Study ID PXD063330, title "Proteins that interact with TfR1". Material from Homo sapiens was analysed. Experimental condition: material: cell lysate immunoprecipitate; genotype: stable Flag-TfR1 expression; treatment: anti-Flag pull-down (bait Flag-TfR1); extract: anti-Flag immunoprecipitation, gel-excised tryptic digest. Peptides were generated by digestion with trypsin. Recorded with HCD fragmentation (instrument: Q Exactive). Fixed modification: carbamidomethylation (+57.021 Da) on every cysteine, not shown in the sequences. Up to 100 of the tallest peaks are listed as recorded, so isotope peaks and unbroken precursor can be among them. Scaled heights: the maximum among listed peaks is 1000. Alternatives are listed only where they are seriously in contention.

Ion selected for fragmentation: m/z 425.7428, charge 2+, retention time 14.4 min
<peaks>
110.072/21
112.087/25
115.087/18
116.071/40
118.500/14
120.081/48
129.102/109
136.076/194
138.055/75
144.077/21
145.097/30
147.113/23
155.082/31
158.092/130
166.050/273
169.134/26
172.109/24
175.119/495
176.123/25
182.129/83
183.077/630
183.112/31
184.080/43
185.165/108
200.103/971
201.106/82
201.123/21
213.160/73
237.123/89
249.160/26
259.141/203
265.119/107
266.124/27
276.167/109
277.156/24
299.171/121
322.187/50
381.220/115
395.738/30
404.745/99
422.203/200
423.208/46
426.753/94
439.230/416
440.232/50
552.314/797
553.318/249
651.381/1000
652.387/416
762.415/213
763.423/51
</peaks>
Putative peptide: AQVIYTR, probability 99%
Formula: C38H63N11O11; Calculated mass: 849.4709 Da; Precursor error: +0.2 ppm; Bonds covered: 5 of 6; Species: Homo sapiens; Residues the ladder does not order: A1-Q2
Peak annotations:
175.12 y1
276.17 y2
439.23 y3
552.31 y4
651.38 y5
200.10 b2
299.17 b3
158.09 y1-NH3
259.14 y2-NH3
422.20 y3-NH3
762.42 y6-NH3
381.22 y6-H2O++
183.08 b2-NH3
172.11 a2
185.17 internal VI-CO
213.16 internal VI
237.12 internal YT-CO
249.16 internal IY-CO
265.12 internal YT
277.16 internal IY
112.09 imm R-NH3
136.08 imm Y
176.12 y1 13C
184.08 b2-NH3 13C
201.11 b2 13C
266.12 internal YT 13C
423.21 y3-NH3 13C
440.23 y3 13C
553.32 y4 13C
652.39 y5 13C
763.42 y6-NH3 13C